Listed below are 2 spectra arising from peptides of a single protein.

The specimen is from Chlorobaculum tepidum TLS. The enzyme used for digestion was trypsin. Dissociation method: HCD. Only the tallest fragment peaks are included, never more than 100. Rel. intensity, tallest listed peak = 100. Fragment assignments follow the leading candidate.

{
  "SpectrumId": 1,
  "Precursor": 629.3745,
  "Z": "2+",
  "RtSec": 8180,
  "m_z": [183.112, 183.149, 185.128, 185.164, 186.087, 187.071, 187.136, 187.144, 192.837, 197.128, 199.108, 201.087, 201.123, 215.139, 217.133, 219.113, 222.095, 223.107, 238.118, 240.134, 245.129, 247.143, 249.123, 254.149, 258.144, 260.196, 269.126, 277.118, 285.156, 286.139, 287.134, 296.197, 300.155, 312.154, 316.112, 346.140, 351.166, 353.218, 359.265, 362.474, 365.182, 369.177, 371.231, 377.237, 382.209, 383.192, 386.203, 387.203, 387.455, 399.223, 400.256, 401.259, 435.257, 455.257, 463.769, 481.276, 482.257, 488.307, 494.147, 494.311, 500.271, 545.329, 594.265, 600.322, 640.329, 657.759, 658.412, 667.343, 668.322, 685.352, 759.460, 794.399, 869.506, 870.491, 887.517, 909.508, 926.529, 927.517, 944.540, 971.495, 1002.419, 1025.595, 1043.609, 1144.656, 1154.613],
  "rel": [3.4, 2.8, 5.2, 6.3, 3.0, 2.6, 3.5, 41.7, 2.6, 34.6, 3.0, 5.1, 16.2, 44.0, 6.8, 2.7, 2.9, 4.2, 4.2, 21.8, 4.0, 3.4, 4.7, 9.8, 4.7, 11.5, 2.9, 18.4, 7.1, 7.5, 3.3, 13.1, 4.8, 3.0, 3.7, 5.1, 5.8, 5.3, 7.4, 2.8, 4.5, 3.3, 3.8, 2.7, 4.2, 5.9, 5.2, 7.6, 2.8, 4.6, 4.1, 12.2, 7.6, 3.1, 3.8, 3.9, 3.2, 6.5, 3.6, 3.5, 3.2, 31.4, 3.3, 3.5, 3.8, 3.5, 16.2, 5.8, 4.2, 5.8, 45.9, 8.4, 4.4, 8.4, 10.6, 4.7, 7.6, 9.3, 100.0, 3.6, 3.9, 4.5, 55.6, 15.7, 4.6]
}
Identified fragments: y2 (260.20); y3 (359.27); y4 (488.31); y5 (545.33); y6 (658.41); y7 (759.46); y8 (887.52); y9 (944.54); y10 (1043.61); y11 (1144.66); b2 (215.14); b4 (371.23); y8-H2O (869.51); y8-NH3 (870.49); y8-H2O^2 (435.26); y9-H2O (926.53); y9-NH3 (927.52); y9-H2O^2 (463.77); y10-H2O (1025.60); b2-H2O (197.13); b3-H2O (296.20); b4-H2O (353.22); b5-H2O (481.28); b5-NH3 (482.26); a2 (187.14); internal TV-H2O (183.11); internal GQ (186.09); internal GE (187.07); internal TV (201.12); internal TVG-H2O (240.13); internal TVG (258.14); internal GQT-H2O (269.13); internal VGQ (285.16); internal GEV (286.14); internal GQT (287.13); internal LGE (300.16); internal TVGQ (386.20); internal LGEV (399.22)
Top hit: LTVGQTLGEVLK, 0.99

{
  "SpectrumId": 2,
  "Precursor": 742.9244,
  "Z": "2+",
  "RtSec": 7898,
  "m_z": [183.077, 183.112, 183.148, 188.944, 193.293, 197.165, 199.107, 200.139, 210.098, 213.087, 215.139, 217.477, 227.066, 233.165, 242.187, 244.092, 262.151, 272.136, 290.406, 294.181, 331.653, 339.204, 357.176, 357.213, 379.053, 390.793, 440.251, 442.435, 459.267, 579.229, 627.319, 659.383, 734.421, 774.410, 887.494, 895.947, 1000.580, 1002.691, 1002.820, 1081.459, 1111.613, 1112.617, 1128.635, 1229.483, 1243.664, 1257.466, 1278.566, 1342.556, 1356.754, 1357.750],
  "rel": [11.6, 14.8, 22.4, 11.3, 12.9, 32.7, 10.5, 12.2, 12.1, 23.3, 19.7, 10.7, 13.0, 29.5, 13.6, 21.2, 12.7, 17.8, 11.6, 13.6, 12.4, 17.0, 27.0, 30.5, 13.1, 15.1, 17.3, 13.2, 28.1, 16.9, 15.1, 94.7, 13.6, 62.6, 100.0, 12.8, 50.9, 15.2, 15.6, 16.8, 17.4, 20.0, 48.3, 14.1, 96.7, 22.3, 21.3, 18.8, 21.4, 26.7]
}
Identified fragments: y4 (459.27); y6 (659.38); y7 (774.41); y8 (887.49); y9 (1000.58); y10 (1128.64); y11 (1243.66); y12 (1356.75); b2 (242.19); b3 (357.21); y2-NH3 (272.14); y10-NH3 (1111.61); b3-H2O (339.20); internal DQ (244.09); internal IDQ (357.18); y10-NH3 iso1 (1112.62); y12 iso1 (1357.75)
Top hit: KIDQLLDTVGLNR, 0.99

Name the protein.
Peptide ABC transporter, ATP-binding protein (CT1645, Q8KBY7).

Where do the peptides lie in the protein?
LTVGQTLGEVLK (112-123), KIDQLLDTVGLNR (137-149).

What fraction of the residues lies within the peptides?
Coverage: 25 of 327 residues, 8%.